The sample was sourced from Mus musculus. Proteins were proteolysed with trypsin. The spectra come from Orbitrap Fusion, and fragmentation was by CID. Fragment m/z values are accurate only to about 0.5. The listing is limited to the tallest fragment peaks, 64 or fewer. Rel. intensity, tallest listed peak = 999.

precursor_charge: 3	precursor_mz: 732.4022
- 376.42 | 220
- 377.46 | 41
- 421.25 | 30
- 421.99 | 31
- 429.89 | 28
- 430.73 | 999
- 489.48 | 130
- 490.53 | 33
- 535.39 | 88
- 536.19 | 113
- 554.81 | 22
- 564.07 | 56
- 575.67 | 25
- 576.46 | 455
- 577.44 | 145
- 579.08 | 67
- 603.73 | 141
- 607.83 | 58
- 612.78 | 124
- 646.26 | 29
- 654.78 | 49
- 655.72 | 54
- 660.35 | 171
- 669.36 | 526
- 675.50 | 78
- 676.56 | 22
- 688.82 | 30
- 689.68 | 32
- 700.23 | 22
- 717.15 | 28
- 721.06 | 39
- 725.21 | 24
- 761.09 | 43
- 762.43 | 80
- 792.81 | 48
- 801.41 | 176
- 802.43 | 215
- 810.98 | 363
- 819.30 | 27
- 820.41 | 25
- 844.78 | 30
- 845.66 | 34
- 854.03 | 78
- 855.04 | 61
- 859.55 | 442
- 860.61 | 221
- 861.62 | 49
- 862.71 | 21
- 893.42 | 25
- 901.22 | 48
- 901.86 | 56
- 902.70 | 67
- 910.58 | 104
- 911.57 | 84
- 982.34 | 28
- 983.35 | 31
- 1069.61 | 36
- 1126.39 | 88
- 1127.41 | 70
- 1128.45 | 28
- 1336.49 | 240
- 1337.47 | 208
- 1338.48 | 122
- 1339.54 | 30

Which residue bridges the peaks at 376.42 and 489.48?
With a residue mass of 113.08, leucine or isoleucine (L/I) matches the gap of 113.06.

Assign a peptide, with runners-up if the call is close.
1. RASLEDFYGSPIPSVSLK(tmt): 0.99

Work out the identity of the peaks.
376.42 y1
377.46 y1 M+1
430.73 y6^2
489.48 y2
490.53 y2 M+1
535.39 y8^2
564.07 b10^2
576.46 y3
577.44 y3 M+1
579.08 y9^2
603.73 b11-H2O^2 or b11-NH3^2
612.78 b11^2
675.50 y4
676.56 y4 M+1
688.82 y11^2
761.09 b14^2
762.43 y5 or y12^2
801.41 b7-H2O or b15-H2O^2
802.43 b7-NH3
819.30 b7
854.03 b16^2
859.55 y6
860.61 y6 M+1
910.58 b17^2
982.34 b8
1069.61 y8
1126.39 b10
1127.41 b10 M+1
1336.49 b12
1337.47 b12 M+1

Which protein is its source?
Adhesion G protein-coupled receptor E5 (Adgre5, Q9Z0M6), residues 423 to 440.

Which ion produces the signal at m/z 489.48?
m/z 489.48 corresponds to y2, i.e. the last 2 residues (LK), charge 1+.